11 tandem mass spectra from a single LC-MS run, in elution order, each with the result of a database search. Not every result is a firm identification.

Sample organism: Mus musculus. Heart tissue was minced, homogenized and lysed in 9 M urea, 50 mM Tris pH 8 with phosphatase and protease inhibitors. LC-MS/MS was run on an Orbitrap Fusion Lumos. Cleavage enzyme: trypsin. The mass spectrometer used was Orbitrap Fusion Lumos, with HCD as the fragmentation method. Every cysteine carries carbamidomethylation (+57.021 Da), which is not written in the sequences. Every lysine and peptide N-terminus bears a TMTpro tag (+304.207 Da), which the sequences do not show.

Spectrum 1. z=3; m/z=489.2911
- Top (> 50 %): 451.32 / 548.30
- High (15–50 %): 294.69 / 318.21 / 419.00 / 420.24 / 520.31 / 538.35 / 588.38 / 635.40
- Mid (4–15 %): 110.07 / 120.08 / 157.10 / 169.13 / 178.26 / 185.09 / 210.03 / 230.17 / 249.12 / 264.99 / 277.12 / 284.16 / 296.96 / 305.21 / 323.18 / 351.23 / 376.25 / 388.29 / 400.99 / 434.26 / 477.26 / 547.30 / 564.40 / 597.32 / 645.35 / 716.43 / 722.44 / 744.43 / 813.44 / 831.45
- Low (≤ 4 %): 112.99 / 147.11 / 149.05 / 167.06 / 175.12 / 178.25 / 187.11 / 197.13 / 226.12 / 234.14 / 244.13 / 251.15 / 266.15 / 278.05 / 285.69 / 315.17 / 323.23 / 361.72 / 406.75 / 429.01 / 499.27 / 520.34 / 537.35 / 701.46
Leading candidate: N[Deamidated]GAPVSPSK 0.99
Chemical formula: C52[13C]14H110N12[15N]4O20
Monoisotopic mass: 1464.8433 Da
Protein: Myomesin-1 (Myom1, Q62234)
Residues: 426-434
Species: Mus musculus
Neutral mass: 1464.851 Da
Peak annotations: 548.30 [b3]; 451.32 [y1]; 538.35 [y2]; 635.40 [y3]; 318.21 [y3 2+]; 420.24 [b1]; 520.31 [a3]; 744.43 [b5]; 722.44 [y4]; 477.26 [b2]; 157.10 [int SP-CO]; 305.21 [tag ion]; 716.43 [a5]; 284.16 [int PVS]; 185.09 [int SP]; 169.13 [int PV-CO]; 813.44 [b6-H2O]; 831.45 [b6]; 645.35 [b4]; 520.34 [y2-H2O]; 226.12 [int GAP]; 197.13 [int PV]; 266.15 [int PVS-H2O]; 361.72 [y4 2+]; 187.11 [int VS]

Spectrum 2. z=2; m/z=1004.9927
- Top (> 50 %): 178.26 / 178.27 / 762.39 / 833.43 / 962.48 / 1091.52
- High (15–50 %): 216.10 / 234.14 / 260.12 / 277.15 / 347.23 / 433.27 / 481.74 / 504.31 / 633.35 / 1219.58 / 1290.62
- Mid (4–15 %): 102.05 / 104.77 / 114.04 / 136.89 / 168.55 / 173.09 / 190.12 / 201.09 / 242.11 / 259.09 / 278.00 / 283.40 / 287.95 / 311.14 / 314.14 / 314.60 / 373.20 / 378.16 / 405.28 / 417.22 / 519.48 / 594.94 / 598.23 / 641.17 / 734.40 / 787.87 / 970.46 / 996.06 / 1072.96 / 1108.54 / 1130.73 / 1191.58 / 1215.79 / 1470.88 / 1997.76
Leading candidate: QAEEAEEQANTQ[Deamidated]LSR 0.60; or QAEEAEEQAN[Deamidated]TQLSR 0.25
Protein: Myosin, heavy polypeptide 13, skeletal muscle (Myh13, B1AR69)
Residues: 1885-1899
Species: Mus musculus
Neutral mass: 2007.971 Da
Peak annotations for the leading candidate: 962.48 [b6]; 762.39 [b4]; 833.43 [b5]; 1091.52 [b7]; 433.27 [b1]; 633.35 [b3]; 1219.58 [b8]; 1290.62 [b9]; 216.10 [int NT]; 504.31 [b2]; 405.28 [a1]; 173.09 [int AE-CO]; 734.40 [a4]; 1191.58 [a8]; 259.09 [int EE]; 201.09 [int AE]; 102.05 [imm(E)]

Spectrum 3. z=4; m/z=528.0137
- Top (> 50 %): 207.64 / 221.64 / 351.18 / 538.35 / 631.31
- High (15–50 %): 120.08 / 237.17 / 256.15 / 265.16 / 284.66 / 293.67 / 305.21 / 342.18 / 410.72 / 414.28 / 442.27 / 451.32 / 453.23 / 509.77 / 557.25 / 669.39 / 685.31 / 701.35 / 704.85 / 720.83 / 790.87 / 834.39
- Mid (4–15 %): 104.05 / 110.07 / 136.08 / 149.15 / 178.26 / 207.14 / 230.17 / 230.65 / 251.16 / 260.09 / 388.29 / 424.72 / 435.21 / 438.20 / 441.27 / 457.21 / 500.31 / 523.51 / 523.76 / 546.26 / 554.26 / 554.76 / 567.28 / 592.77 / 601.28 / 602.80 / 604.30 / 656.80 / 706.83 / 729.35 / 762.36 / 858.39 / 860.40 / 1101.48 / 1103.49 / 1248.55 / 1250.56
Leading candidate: HSGDFGADAQGAMSK plus a sodium ion in place of a proton (+21.982 Da), site not determined 0.90
Protein: Myoglobin (Mb, P04247)
Residues: 120-134
Species: Mus musculus
Neutral mass: 2108.026 Da
Peak annotations: 351.18 [b4 2+]; 631.31 [y10 2+]; 538.35 [y2]; 221.64 [b1 2+]; 442.27 [b1]; 704.85 [y11 2+]; 685.31 [b11 2+]; 451.32 [y1]; 120.08 [imm(F)]; 701.35 [b4]; 284.66 [b3-H2O 2+]; 453.23 [b6 2+]; 305.21 [tag ion]; 342.18 [b4-H2O 2+]; 720.83 [b12 2+]; 834.39 [y14 2+]; 265.16 [b2 2+]; 790.87 [y13 2+]; 414.28 [a1]; 669.39 [y3]; 557.25 [b8 2+]; 256.15 [b2-H2O 2+]; 293.67 [b3 2+]; 110.07 [imm(H)]; 762.36 [y12 2+]; 602.80 [y9 2+]; 567.28 [y8 2+]; 104.05 [imm(M)]; 656.80 [b10 2+]; 260.09 [int SGD]; 424.72 [b5 2+]; 523.76 [p-NH3 4+]; 523.51 [p-H2O 4+]; 592.77 [b9 2+]

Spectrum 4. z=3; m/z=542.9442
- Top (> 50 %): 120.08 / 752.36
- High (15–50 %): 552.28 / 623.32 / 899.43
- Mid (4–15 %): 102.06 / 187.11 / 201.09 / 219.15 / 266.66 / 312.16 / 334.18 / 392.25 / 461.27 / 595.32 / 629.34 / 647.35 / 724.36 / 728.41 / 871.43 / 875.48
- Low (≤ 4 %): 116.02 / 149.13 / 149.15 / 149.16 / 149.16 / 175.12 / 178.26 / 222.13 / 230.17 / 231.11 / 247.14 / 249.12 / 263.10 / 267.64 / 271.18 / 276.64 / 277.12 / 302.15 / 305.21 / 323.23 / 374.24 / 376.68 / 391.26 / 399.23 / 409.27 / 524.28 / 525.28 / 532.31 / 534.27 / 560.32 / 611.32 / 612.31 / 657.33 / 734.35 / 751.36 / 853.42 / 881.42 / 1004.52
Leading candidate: SCAEFVS[Dehydrated]GSQLR 0.45; or SCAEFVSGS[Dehydrated]QLR 0.40
Protein: ATP synthase peripheral stalk subunit d, mitochondrial (Atp5pd, Q9DCX2)
Residues: 100-111
Species: Mus musculus
Neutral mass: 1625.811 Da
Peak annotations for the leading candidate: 752.36 [b4]; 120.08 [imm(F)]; 899.43 [b5]; 623.32 [b3]; 552.28 [b2]; 629.34 [y6]; 871.43 [a5]; 724.36 [a4]; 728.41 [y7]; 392.25 [b1]; 102.06 [imm(E)]; 219.15 [int FV-CO]; 595.32 [a3]; 875.48 [y8]; 201.09 [int AE]; 524.28 [a2]; 175.12 [y1]; 881.42 [b5-H2O]; 534.27 [b2-H2O]; 247.14 [int FV]; 560.32 [y5]; 305.21 [tag ion]; 399.23 [y3-NH3]; 1004.52 [y9]; 249.12 [int EF-CO]; 734.35 [b4-H2O]; 271.18 [y2-NH3]; 277.12 [int EF]; 611.32 [y6-H2O]; 612.31 [y6-NH3]

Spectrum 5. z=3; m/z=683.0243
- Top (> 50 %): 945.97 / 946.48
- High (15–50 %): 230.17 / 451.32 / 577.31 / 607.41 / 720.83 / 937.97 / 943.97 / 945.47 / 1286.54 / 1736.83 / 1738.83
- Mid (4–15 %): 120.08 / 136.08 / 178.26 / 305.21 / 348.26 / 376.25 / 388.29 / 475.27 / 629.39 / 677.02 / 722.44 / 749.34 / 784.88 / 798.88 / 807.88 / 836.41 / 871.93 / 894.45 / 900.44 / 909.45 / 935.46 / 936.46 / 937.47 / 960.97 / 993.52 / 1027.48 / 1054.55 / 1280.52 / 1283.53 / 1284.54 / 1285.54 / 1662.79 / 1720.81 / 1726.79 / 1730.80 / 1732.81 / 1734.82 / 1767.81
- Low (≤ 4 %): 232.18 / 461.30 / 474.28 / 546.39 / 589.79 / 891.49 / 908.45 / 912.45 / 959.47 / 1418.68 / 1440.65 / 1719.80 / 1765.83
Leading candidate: ASNTSEVYFDGVK and a sodium ion in place of a proton (+21.982 Da), position not fixed by the fragments 0.90
Protein: Very long-chain specific acyl-CoA dehydrogenase, mitochondrial (Acadvl, P50544)
Residues: 305-317
Species: Mus musculus
Neutral mass: 2046.051 Da
Peak annotations: 607.41 [y3]; 451.32 [y1]; 577.31 [y7 2+]; 305.21 [tag ion]; 376.25 [b1]; 894.45 [b6]; 836.41 [y12 2+]; 120.08 [imm(F)]; 1054.55 [y6]; 677.02 [p-H2O 3+]; 136.08 [imm(Y)]; 348.26 [a1]; 993.52 [b7]; 1440.65 [b10]; 891.49 [y5]

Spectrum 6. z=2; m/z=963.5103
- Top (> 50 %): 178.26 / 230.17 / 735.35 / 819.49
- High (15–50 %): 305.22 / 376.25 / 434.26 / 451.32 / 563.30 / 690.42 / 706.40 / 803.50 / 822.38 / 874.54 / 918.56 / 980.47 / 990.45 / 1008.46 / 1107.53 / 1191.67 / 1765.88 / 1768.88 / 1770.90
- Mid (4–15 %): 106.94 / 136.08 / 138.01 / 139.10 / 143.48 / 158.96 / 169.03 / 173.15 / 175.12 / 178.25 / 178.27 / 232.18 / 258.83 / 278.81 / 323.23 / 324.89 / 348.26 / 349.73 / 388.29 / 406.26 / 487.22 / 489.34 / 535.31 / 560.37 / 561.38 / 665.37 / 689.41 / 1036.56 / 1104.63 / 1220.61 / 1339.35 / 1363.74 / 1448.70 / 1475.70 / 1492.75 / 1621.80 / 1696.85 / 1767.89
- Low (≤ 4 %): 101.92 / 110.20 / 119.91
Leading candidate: EEGDSWVLN[Ammonia-loss]GTK 0.70
Neutral mass: 1925.006 Da
Peak annotations: 819.49 [y5]; 735.35 [b4]; 434.26 [b1]; 706.40 [y4]; 1008.46 [b6]; 1107.53 [b7]; 918.56 [y6]; 305.22 [tag ion]; 980.47 [a6]; 451.32 [y1]; 822.38 [b5]; 563.30 [b2]; 1191.67 [y8]; 990.45 [b6-H2O]; 406.26 [a1]; 1220.61 [b8]; 1492.75 [y11]; 535.31 [a2]; 1475.70 [b11]; 1104.63 [y7]

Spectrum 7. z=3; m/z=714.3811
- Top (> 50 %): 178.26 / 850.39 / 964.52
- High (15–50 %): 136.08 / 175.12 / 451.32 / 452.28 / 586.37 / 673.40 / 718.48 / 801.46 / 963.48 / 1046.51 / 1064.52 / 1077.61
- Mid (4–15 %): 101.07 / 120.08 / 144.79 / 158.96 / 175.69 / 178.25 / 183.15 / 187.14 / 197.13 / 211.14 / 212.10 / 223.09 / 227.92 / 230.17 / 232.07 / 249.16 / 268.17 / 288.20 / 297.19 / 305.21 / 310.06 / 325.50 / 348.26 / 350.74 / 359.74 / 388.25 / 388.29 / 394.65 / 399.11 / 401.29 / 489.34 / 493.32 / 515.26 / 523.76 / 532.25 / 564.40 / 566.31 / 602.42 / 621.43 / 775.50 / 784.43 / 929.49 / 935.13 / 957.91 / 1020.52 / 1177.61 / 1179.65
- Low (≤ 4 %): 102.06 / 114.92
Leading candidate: FEDGD[Dehydrated]LTLYQSNAILR 0.35; or FED[Dehydrated]GDLTLYQSNAILR 0.35; or FE[Dehydrated]DGDLTLYQSNAILR 0.20
Neutral mass: 2140.121 Da
Peak annotations for the leading candidate: 850.39 [b5]; 964.52 [y8]; 801.46 [y7]; 673.40 [y6]; 136.08 [imm(Y)]; 1046.51 [b7-H2O]; 452.28 [b1]; 963.48 [b6]; 1064.52 [b7]; 1077.61 [y9]; 175.12 [y1]; 586.37 [y5]; 288.20 [y2]; 784.43 [y7-NH3]; 305.21 [tag ion]; 401.29 [y3]; 120.08 [imm(F)]; 1177.61 [b8]; 399.11 [int EDGD[Dehydrated]]; 101.07 [imm(Q)]; 102.06 [imm(E)]

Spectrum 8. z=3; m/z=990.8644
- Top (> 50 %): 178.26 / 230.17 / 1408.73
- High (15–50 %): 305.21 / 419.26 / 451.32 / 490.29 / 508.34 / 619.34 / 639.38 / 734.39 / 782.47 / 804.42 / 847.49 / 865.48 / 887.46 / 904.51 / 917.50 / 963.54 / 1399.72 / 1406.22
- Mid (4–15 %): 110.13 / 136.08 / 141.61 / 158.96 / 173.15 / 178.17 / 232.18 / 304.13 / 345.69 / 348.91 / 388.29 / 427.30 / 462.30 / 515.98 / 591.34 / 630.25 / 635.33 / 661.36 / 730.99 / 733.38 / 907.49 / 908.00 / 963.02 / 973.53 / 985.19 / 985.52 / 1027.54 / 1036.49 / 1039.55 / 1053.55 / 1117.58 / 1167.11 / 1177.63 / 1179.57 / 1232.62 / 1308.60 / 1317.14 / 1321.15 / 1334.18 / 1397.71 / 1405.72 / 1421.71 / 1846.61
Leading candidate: NAENAIEALKEYEPEMGK plus a sodium ion in place of a proton (+21.982 Da), site not determined 0.90
Neutral mass: 2969.571 Da
Peak annotations: 865.48 [y5]; 419.26 [b1]; 451.32 [y1]; 305.21 [tag ion]; 804.42 [b5]; 639.38 [y3]; 508.34 [y2]; 917.50 [b6]; 619.34 [b3]; 490.29 [b2]; 1053.55 [b13 2+]; 985.52 [p-NH3 3+ 13C]; 462.30 [a2]; 733.38 [b4]; 1232.62 [y16-NH3 2+]; 136.08 [imm(Y)]; 963.02 [y11 2+]; 908.00 [b11 2+ 13C]; 1117.58 [b8]; 907.49 [b11 2+]; 591.34 [a3]; 1308.60 [y8]; 1027.54 [y12 2+]; 985.19 [p-NH3 3+]

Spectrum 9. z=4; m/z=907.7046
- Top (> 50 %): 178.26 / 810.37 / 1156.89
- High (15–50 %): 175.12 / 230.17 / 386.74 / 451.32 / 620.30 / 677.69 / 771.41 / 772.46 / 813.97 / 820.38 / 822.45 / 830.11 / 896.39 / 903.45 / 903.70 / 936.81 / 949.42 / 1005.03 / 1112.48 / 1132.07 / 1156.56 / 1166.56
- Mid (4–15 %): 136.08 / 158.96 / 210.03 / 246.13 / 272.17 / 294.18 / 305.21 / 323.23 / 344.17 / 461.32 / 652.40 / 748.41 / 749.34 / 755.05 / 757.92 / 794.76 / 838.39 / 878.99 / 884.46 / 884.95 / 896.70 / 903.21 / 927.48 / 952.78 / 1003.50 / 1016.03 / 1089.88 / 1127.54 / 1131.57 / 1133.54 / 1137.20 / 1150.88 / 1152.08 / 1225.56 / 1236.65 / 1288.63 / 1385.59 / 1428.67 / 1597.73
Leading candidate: RVPDITECKEGDVLCIYEAEMQWR plus a sodium ion in place of a proton (+21.982 Da), site not determined 0.90
Protein: NADH dehydrogenase [ubiquinone] 1 beta subcomplex subunit 10 (Ndufb10, Q9DCS9)
Residues: 70-93
Species: Mus musculus
Neutral mass: 3626.789 Da
Peak annotations: 903.45 [p-NH3 4+]; 820.38 [y6]; 903.70 [p-NH3 4+ 13C]; 386.74 [b4 2+]; 772.46 [b4]; 1112.48 [y8]; 677.69 [b12 3+]; 175.12 [y1]; 949.42 [y7]; 620.30 [y4]; 896.39 [y14 2+]; 936.81 [b18 3+]; 1428.67 [y20 2+]; 952.78 [y20 3+]; 748.41 [b14 3+]; 1003.50 [b20 3+]; 136.08 [imm(Y)]; 305.21 [tag ion]; 1089.88 [b22 3+]; 749.34 [y5]; 903.21 [p-H2O 4+]; 1016.03 [b12 2+]; 344.17 [y2-NH3]; 838.39 [y17 3+]; 1385.59 [y10]; 1225.56 [y9]; 461.32 [b1]

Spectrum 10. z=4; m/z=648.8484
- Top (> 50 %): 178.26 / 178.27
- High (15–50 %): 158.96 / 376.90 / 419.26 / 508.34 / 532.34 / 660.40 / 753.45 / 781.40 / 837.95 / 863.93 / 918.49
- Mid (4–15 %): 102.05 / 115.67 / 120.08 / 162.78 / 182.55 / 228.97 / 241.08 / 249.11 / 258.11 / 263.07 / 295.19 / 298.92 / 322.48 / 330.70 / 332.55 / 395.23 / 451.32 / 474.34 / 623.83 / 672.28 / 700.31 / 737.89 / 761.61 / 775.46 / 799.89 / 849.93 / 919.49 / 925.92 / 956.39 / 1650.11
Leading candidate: NLQEEISDLTEQLGSTGK + a sodium ion in place of a proton (+21.982 Da) (site open) 0.90
Protein: Myosin-7 (Myh7, Q91Z83)
Residues: 1504-1521
Species: Mus musculus
Neutral mass: 2591.364 Da
Peak annotations: 781.40 [y12 2+]; 508.34 [y2]; 419.26 [b1]; 918.49 [b5]; 660.40 [b3]; 532.34 [b2]; 837.95 [y13 2+]; 753.45 [y5]; 623.83 [y9 2+]; 451.32 [y1]; 737.89 [y11 2+]; 102.05 [imm(E)]

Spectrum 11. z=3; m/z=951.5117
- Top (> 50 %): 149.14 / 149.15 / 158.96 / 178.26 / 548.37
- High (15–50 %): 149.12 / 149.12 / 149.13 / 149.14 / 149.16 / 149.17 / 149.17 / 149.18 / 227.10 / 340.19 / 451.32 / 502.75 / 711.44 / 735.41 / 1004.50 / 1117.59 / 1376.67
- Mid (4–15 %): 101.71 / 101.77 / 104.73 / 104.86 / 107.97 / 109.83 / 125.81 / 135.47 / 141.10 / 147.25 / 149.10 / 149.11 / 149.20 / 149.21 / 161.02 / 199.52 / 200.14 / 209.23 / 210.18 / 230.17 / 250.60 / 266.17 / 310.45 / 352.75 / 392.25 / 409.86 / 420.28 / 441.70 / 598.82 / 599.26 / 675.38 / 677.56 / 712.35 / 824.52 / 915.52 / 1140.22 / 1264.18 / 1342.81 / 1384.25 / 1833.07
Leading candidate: SPWEQ[Deamidated]AIGSDPELLEALYPK 0.85
Chemical formula: C119[13C]14H204N24[15N]4O40
Monoisotopic mass: 2851.5141 Da
Protein: Myozenin-2 (Myoz2, Q9JJW5)
Residues: 150-169
Species: Mus musculus
Neutral mass: 2851.513 Da
Peak annotations: 548.37 [y2]; 1004.50 [b6]; 1117.59 [b7]; 451.32 [y1]; 1376.67 [b10]; 711.44 [y3]; 340.19 [int PEL]; 675.38 [b3]; 392.25 [b1]; 824.52 [y4]